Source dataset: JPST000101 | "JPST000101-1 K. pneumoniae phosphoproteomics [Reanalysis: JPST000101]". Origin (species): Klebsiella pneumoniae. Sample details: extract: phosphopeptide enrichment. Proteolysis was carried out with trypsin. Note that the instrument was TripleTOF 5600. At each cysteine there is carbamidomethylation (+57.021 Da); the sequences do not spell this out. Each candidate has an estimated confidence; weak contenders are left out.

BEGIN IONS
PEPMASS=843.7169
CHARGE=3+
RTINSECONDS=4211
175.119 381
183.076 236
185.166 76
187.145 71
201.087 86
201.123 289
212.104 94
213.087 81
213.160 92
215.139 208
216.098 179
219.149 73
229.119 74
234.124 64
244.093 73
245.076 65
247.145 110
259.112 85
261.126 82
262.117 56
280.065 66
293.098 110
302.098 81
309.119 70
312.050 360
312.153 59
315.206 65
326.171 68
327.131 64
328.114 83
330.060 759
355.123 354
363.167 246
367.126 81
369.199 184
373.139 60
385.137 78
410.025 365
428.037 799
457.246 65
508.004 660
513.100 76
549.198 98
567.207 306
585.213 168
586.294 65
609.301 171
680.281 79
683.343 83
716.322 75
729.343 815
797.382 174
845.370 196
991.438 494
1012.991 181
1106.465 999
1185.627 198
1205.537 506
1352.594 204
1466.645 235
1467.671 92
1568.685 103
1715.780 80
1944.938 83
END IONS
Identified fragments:
175.119	y1 +R
369.199	y3 +GH
729.343	y6 +SSW
991.438	y8 +FD
1106.465	y9 +D
1205.537	y10 +V
1352.594	y11 +F
1466.645	y12 +N
201.087	b2 +EA
373.139	b4 +GD
183.076	b2-H2O
355.123	b4-H2O
585.213	b6-H2O
244.093	int(AGD)
302.098	int(GDE)
363.167	int(FTN)
Candidate: EAGDETIVFTNFVDFDSSWGHR (99%)
Molecular formula: C113H157N29O38 | Explained intensity: 41% | Bond coverage: 10 of 21 | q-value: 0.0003 | Precursor neutral mass: 2528.129 Da | Order taken from the database: E1-A2, G3-D4, E5-T10, F15-D16, S17-W19, G20-H21